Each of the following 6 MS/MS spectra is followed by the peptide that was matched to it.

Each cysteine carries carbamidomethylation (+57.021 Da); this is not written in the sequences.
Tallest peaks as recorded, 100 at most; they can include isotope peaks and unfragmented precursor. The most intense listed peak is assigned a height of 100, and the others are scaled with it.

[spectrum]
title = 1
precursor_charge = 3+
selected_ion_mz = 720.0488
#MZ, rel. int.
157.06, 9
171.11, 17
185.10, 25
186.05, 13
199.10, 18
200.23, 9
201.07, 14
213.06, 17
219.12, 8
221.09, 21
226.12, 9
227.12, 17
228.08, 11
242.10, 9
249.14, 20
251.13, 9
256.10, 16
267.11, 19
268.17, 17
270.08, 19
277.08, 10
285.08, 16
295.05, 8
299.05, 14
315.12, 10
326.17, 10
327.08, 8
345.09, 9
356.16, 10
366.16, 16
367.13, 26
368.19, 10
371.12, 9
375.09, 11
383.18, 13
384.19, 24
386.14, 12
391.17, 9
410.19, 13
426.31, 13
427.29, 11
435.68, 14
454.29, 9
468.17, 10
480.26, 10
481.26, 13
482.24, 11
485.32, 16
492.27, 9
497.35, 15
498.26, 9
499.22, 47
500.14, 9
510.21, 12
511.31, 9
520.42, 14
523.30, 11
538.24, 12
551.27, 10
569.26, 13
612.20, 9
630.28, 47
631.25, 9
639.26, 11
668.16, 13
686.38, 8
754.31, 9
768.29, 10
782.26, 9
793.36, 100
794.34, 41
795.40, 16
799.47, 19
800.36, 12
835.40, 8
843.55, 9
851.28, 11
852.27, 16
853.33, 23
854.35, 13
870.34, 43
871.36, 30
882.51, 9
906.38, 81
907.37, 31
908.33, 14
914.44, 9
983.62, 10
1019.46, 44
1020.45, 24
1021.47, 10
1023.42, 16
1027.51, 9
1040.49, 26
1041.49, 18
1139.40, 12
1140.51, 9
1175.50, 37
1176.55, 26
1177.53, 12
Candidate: VANAESLNAIGVLIYMDQTK(+8.01) (prob. 0.99)
Share of listed intensity explained: 49% | Bonds covered: 13 of 19 | Stretches of unproven order: V1-A2, E5-A9, T19-K20
Matched peaks: 793.36 y6, 906.38 y7, 630.28 y5, 499.22 y4, 1019.46 y8, 870.34 b9, 794.34 y6 isotope, 1175.50 y10, 907.37 y7 isotope, 871.36 b9 isotope, 1176.55 y10 isotope, 367.13 y3-NH3, 1040.49 b11, 384.19 y3, 1020.45 y8 isotope, 853.33 b9-NH3, 267.11 b3-H2O, 1041.49 b11 isotope, 171.11 b2, 256.10 y2, 285.08 b3, 366.16 y3-H2O, 854.35 b9-NH3 isotope, 468.17 b5-NH3, 356.16 b4, 631.25 y5 isotope, 500.14 y4 isotope, 492.27 b10²⁺, 612.20 y5-H2O

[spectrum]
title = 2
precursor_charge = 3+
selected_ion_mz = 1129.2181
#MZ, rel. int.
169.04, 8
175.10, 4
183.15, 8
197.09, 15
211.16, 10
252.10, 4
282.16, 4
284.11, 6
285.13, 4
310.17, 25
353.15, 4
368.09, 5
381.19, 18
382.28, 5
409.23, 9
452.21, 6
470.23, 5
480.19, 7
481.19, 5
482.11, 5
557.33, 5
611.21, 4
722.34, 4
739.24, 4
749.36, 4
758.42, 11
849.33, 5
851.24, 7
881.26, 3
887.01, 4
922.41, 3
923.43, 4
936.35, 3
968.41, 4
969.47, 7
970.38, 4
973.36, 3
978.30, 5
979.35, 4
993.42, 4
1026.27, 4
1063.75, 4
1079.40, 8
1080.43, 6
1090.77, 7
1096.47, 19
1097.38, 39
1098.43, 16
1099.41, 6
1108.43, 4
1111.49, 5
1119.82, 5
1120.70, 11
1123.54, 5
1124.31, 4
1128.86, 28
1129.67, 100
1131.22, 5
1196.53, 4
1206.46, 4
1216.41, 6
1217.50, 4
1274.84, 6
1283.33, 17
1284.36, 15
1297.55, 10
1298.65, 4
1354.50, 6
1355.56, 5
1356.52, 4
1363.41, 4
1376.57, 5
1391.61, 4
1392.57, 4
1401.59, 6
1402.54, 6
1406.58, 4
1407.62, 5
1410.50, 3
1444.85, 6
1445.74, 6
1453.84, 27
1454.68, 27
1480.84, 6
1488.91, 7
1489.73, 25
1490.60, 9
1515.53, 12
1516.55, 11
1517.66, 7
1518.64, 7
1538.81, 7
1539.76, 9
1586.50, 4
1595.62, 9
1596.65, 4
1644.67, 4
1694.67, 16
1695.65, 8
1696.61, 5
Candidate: VPLVAPEDLR(+10.01)DDIIENAPTTHTEEYSGEEK(+8.01) (prob. 0.99)
Share of listed intensity explained: 27% | Bonds covered: 15 of 29 | Stretches of unproven order: P6-D8, L9-I13, I14-A17, P18-T20, E24-Y25, G27-E28, E29-K30
Matched peaks: 1453.84 y25²⁺, 310.17 b3, 1096.47 y29³⁺, 1283.33 y22²⁺, 197.09 b2, 1515.53 y13, 1516.55 y13 isotope, 758.42 y13²⁺, 1539.76 b14-NH3, 409.23 b4, 1079.40 y9, 169.04 a2, 480.19 b5, 1080.43 y9 isotope, 1216.41 y10, 284.11 y2, 1401.59 y12-NH3, 849.33 y7, 978.30 y8, 470.23 y4, 557.33 y5, 282.16 a3, 979.35 y8 isotope, 993.42 y26³⁺, 722.34 b13²⁺

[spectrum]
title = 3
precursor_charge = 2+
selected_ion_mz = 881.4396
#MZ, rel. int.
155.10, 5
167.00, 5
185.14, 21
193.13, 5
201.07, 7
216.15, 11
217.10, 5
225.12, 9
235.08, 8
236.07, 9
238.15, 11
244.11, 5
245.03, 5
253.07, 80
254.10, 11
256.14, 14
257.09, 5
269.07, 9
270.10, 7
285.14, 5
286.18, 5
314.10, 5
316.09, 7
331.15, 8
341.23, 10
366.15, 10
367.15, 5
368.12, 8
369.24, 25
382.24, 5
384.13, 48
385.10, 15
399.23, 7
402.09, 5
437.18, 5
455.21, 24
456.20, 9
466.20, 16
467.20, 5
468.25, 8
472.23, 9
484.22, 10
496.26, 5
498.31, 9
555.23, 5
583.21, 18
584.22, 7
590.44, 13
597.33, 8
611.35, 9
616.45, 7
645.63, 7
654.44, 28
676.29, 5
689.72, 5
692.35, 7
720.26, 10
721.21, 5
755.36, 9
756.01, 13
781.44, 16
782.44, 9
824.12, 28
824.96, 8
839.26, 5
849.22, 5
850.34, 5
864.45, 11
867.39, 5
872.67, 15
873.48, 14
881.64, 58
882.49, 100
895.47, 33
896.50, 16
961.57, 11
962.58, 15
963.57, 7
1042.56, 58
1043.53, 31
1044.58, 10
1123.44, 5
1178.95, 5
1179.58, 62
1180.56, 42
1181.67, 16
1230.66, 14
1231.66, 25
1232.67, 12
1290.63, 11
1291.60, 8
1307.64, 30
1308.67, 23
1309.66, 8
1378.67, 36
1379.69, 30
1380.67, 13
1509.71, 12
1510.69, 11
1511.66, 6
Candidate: DHMAQHFNGLLEIAR(+10.01) (prob. 0.99)
Share of listed intensity explained: 61% | Bonds covered: 13 of 14 | Stretches of unproven order: G9-L10
Matched peaks: 253.07 b2, 1179.58 y10, 1042.56 y9, 384.13 b3, 1180.56 y10 isotope, 1378.67 y12, 895.47 y8, 1043.53 y9 isotope, 1379.69 y12 isotope, 1307.64 y11, 824.12 y14²⁺, 654.44 y11²⁺, 369.24 y3, 455.21 b4, 1308.67 y11 isotope, 185.14 y1, 583.21 b5, 781.44 y7, 896.50 y8 isotope, 872.67 precursor-H2O²⁺, 385.10 b3 isotope, 256.14 y2, 590.44 y10²⁺, 1509.71 y13, 1510.69 y13 isotope, 1290.63 y11-NH3, 238.15 y2-H2O, 366.15 b3-H2O, 720.26 b6, 225.12 a2, 755.36 y13²⁺, 498.31 y4, 456.20 b4 isotope, 611.35 y5, 782.44 y7 isotope, 1291.60 y11-NH3 isotope, 235.08 b2-H2O, 584.22 b5 isotope, 692.35 a6, 850.34 b7-NH3, 167.00 y1-H2O, 839.26 a7, 849.22 b7-H2O, 721.21 b6 isotope, 382.24 y7-H2O²⁺, 1123.44 a10, 867.39 b7, 555.23 a5, 437.18 b4-H2O

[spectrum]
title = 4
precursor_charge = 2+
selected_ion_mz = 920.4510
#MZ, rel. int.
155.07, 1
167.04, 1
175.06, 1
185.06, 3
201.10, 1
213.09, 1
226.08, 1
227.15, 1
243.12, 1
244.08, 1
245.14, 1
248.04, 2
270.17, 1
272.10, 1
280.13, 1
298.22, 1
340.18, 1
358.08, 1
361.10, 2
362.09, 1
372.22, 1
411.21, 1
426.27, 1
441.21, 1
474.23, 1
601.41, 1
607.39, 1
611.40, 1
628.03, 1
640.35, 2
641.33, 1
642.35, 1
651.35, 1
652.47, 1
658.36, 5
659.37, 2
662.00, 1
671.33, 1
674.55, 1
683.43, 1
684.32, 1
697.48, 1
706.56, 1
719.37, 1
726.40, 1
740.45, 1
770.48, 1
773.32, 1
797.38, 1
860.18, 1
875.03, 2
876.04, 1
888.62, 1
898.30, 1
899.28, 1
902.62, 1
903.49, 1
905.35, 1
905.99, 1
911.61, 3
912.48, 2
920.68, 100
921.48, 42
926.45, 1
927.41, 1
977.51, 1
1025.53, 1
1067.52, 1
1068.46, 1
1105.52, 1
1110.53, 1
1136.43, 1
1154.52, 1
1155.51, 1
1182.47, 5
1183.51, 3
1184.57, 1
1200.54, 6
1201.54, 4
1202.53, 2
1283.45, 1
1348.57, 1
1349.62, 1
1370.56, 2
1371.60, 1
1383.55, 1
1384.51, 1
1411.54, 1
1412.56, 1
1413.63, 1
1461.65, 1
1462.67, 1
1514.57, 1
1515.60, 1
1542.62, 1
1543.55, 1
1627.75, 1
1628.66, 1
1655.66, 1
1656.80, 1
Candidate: SCILR(+10.01)PGGSEDASAMLR(+10.01) (prob. 0.99)
Share of listed intensity explained: 19% | Bonds covered: 9 of 16 | Stretches of unproven order: S1-C2, P6-E10, A12-A14
Matched peaks: 1200.54 y12, 1182.47 b11, 658.36 y6, 1201.54 y12 isotope, 911.61 precursor-H2O²⁺, 185.06 y1, 248.04 b2, 640.35 b5, 361.10 b3, 659.37 y6 isotope, 280.13 y2-H2O, 1411.54 b14, 1412.56 b14 isotope, 167.04 y1-H2O, 1655.66 b16, 773.32 y7, 1067.52 b10, 1656.80 b16 isotope, 740.45 y14²⁺, 1154.52 a11, 1627.75 a16, 298.22 y2, 1542.62 b15, 1068.46 b10 isotope, 411.21 y3-H2O, 474.23 b4, 362.09 b3 isotope, 719.37 b6-H2O

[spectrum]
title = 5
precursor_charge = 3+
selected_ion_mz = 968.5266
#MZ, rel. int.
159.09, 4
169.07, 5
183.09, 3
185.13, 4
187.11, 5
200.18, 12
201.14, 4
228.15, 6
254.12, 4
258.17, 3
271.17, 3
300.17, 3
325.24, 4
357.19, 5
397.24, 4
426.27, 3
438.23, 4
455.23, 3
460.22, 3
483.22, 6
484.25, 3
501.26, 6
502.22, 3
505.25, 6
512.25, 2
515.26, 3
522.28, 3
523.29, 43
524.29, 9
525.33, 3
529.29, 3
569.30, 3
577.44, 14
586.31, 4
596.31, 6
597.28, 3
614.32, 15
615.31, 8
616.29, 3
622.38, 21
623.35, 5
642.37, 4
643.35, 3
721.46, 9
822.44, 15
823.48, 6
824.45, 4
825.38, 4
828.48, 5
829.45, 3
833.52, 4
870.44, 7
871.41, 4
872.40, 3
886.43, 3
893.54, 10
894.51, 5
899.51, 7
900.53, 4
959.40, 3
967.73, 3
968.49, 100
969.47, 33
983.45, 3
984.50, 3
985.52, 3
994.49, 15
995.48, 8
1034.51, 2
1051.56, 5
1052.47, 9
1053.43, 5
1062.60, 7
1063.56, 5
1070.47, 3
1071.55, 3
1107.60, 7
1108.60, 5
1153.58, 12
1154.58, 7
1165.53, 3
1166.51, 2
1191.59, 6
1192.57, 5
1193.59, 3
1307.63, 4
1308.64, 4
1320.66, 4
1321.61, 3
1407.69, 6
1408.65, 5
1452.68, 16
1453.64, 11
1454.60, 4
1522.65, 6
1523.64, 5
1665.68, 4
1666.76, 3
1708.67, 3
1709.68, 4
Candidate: VGSAADIPINISETDLSLLTATVVPPSGR(+10.01) (prob. 0.98)
Share of listed intensity explained: 36% | Bonds covered: 14 of 28 | Stretches of unproven order: V1-D6, P8-N10, S12-L16, S17-L18, P26-G28
Matched peaks: 523.29 y5, 622.38 y6, 614.32 b7, 822.44 y8, 994.49 y10, 893.54 y9, 524.29 y5 isotope, 721.46 y7, 995.48 y10 isotope, 615.31 b7 isotope, 1107.60 y11, 596.31 b7-H2O, 505.25 y5-H2O, 501.26 b6, 483.22 b6-H2O, 1191.59 b24²⁺, 823.48 y8 isotope, 623.35 y6 isotope, 894.51 y9 isotope, 1108.60 y11 isotope, 1051.56 b11, 586.31 a7, 185.13 y1, 833.52 b17-H2O²⁺, 1307.63 y13, 1308.64 y13 isotope, 983.45 y19²⁺, 426.27 y4, 597.28 b7-H2O isotope, 502.22 b6 isotope, 1034.51 b11-NH3

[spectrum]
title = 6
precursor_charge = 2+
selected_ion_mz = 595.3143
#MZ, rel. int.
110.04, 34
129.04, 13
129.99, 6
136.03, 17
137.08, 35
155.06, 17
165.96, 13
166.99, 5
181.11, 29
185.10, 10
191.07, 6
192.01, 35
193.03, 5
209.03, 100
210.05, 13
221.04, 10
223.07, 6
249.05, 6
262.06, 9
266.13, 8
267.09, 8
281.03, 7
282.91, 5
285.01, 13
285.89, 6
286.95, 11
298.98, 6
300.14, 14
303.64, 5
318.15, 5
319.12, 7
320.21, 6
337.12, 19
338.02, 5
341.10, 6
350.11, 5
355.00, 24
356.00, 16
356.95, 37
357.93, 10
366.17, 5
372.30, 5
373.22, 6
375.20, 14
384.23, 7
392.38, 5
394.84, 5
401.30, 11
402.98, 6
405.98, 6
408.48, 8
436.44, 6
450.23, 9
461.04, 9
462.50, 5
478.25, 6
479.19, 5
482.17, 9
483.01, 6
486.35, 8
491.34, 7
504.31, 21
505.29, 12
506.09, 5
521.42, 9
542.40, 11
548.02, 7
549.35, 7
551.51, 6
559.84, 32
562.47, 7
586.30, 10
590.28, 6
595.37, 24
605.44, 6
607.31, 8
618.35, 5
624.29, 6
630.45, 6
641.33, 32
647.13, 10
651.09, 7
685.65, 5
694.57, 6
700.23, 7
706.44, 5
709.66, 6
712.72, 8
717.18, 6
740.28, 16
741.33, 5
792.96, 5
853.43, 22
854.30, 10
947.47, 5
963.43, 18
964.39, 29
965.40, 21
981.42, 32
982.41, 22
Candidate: AHQLVHEGYK(+8.01) (prob. 0.99)
Share of listed intensity explained: 43% | Bonds covered: 9 of 9 | Stretches of unproven order: none
Matched peaks: 209.03 b2, 137.08 y1-H2O, 110.04 imm H, 559.84 y9²⁺, 981.42 y8, 641.33 y5, 181.11 a2, 982.41 y8 isotope, 853.43 y7, 504.31 y4, 337.12 b3, 136.03 imm Y, 155.06 y1, 740.28 y6, 300.14 y2-H2O, 375.20 y3, 854.30 y7 isotope, 586.30 precursor-H2O²⁺, 450.23 b4, 319.12 b3-H2O, 549.35 b5, 191.07 b2-H2O, 624.29 y5-NH3, 318.15 y2, 741.33 y6 isotope

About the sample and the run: The sample comes from Homo sapiens. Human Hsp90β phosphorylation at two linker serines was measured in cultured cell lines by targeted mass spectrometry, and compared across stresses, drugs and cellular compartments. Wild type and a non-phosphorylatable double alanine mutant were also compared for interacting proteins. Spectra were acquired on Orbitrap Fusion. Fragment tolerance: 0.5 m/z.